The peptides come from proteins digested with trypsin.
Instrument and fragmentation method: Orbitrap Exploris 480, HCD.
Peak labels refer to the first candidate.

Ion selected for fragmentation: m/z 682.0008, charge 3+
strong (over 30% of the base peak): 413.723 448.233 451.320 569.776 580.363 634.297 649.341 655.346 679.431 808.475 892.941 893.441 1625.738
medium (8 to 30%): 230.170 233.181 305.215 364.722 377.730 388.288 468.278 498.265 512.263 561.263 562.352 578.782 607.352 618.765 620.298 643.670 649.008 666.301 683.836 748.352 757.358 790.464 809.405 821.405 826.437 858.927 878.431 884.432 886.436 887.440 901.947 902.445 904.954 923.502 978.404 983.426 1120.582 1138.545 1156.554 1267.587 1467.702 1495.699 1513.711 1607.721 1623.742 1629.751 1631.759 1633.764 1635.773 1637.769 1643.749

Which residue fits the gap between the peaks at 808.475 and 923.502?
It works out to 115.027, which fits aspartate (D) (residue mass 115.027).

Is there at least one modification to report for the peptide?
Yes. Present: a TMTpro tag on the N-terminus, phosphorylation on S5 and a TMTpro tag on K11.

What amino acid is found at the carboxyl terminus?
Lysine, i.e. K.

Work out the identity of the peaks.
  451.320 y1 +K[TMTpro]
  580.363 y2 +E
  679.431 y3 +V
  808.475 y4 +E
  923.502 y5 +D
  468.278 b1 +[TMTpro]-Y
  826.437 b4 +RSD
  413.723 b4 2+
  618.765 b7 2+ +S[Phospho]QD
  562.352 y2-H2O
  790.464 y4-H2O
  1120.582 y7-H3PO4
  607.352 b2-NH3
  809.405 b4-NH3
  448.233 b5-H3PO4 2+
  512.263 b6-H3PO4 2+
  1138.545 b7-H3PO4
  569.776 b7-H3PO4 2+
  1267.587 b8-H3PO4
  634.297 b8-H3PO4 2+
  683.836 b9-H3PO4 2+
  1495.699 b10-H3PO4
  748.352 b10-H3PO4 2+
  649.341 parent-H3PO4 3+
  305.215 whole tag

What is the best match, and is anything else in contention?
1) [TMTpro]-YRSDS[Phospho]QDEVEK[TMTpro] - very high